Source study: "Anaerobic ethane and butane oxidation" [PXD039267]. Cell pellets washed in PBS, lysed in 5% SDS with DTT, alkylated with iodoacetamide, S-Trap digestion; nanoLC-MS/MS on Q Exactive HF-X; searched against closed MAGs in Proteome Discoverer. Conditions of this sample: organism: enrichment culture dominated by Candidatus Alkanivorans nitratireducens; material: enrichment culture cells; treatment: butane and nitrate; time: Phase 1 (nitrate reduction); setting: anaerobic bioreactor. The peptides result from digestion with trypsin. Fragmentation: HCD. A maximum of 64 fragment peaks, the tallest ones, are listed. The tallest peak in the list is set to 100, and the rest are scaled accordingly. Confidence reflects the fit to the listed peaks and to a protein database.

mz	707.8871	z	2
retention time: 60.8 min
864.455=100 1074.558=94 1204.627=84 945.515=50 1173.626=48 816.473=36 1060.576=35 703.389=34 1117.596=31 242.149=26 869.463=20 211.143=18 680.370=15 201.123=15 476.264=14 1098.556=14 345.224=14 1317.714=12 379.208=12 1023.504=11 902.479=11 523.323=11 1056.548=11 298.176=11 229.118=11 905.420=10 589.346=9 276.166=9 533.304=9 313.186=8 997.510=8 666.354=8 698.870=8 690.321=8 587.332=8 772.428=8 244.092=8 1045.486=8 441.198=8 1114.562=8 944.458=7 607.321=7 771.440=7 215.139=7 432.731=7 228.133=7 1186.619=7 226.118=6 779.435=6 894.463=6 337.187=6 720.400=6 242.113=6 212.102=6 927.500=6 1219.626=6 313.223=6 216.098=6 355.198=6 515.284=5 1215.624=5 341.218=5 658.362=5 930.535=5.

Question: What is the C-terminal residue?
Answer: Arginine, R.

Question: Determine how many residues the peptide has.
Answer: Residues: 14.

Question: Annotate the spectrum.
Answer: 276.17 [y2 +TR], 666.35 [y6], 864.46 [y8 +PT], 432.73 [y8 2+], 1060.58 [y10 +PV], 1117.60 [y11 +G], 1204.63 [y12 +S], 1317.71 [y13 +L], 211.14 [b2 +PL], 298.18 [b3 +S], 355.20 [b4 +G], 945.52 [y9-H2O], 1186.62 [y12-H2O], 337.19 [b4-H2O], 533.30 [b6-H2O], 242.11 [SGP internal]

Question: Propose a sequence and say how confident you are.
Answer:
#1 PLSGPVPTFGVSTR: 0.99

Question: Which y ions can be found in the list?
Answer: y2, y6, y8, y10, y11, y12 and y13.

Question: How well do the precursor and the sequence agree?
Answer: Expected m/z 707.8881; deviation -1.4 ppm.